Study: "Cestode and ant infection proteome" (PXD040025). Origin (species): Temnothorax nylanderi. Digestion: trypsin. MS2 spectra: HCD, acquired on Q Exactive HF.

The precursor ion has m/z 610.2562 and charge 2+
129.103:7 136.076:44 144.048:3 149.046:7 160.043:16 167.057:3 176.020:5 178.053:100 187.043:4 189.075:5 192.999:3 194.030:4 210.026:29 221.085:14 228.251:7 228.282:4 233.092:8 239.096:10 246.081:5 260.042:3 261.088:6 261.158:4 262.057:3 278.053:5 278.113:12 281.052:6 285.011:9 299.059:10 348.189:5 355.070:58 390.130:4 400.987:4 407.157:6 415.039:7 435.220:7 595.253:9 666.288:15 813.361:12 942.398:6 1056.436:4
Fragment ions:
y2: 261.158
y3: 348.189
y4: 435.220
y5: 595.253
y6: 666.288
y7: 813.361
y8: 942.398
y9: 1056.436
b2: 278.113
b3: 407.157
y1-H2O: 129.103
b2-NH3: 261.088
b3-NH3: 390.130
imm Y: 136.076
Peptide call: YNEFAC(+57.02)SSNK
Probability correct: 0.99
Runners-up: none found
Mods: carbamidomethylation on C6; Chemical formula: C51H74N14O19S; Calculated mass: 1218.4975 Da; Intensity explained: 30%; Backbone bonds with an ion: 8 of 9; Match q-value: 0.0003; Observed mass: 1218.498 Da